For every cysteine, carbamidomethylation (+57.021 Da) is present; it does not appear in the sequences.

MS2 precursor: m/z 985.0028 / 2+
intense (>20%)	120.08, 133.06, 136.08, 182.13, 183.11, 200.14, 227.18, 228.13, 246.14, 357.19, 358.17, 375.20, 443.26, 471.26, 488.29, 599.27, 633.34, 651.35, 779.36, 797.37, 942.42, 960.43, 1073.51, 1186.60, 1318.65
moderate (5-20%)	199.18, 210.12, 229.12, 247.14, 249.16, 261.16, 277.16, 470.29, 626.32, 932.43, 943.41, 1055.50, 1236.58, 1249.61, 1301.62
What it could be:
1. QVFLYPEKDEPTYILN 0.90
PTMs: none
Molecular formula: C93H137N19O28
Explained intensity: 64%
Bond coverage: 7 of 15
Source protein: Apolipoprotein B-100 (APOB, P04114)
Location: 140-155
Protein's organism: Homo sapiens
Observed mass: 1967.991 Da
Termini: one end was not made by the enzyme
Fragment ions: 120.08 F immonium, 133.06 y1, 136.08 Y immonium, 199.18 internal-IL-CO, 200.14 a2, 210.12 b2-H2O, 227.18 internal-IL, 228.13 b2, 229.12 y2-NH3, 246.14 y2, 247.14 internal-VF, 249.16 internal-LY-CO, 261.16 internal-FL, 277.16 internal-LY, 357.19 b3-H2O, 358.17 b3-NH3, 375.20 b3, 471.26 b4-NH3, 488.29 b4, 599.27 internal-PEKDE, 633.34 b5-H2O, 651.35 b5, 1249.61 b10, 1301.62 y11-NH3, 1318.65 y11

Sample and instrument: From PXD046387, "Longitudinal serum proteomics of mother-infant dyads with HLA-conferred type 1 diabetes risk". The origin of the sample is Homo sapiens. Peptides were produced with trypsin as the protease. Tandem mass spectra were obtained on Q Exactive HF by means of HCD fragmentation.